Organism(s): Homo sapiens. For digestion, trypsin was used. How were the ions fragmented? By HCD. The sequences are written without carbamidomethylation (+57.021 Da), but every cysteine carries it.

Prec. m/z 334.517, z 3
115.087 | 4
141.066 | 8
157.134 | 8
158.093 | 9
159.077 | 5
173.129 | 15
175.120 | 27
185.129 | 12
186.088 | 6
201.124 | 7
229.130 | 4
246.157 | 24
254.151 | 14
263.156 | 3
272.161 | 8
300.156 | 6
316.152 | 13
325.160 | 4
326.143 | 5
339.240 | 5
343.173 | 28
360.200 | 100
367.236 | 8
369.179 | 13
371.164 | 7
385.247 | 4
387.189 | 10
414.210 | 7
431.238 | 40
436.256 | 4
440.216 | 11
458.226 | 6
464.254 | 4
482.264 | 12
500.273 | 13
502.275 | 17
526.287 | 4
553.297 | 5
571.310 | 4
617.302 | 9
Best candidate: IASLDAANAR, 99%
Mods: none | Molecular formula: C41H72N14O15 | Intensity explained: 86% | Bonds covered: 8 of 9 | Protein: Disabled homolog 2-interacting protein (DAB2IP, Q5VWQ8) | Organism: Homo sapiens | Precursor neutral mass: 1000.529 Da | Residues the ladder does not order: I1-A2
Annotated peaks: y1 (175.120), y2 (246.157), y3 (360.200), y4 (431.238), y5 (502.275), y6 (617.302), b2 (185.129), b3 (272.161), b4 (385.247), b5 (500.273), b6 (571.310), y1-NH3 (158.093), y2-NH3 (229.130), y3-NH3 (343.173), y4-NH3 (414.210), b3-H2O (254.151), b4-H2O (367.236), b5-H2O (482.264), b6-H2O (553.297), a2 (157.134), int. AS-H2O (141.066), int. AS (159.077), int. SL-CO (173.129), int. AN (186.088), int. SL (201.124), int. LDA (300.156), int. SLD (316.152), int. ASLD (387.189)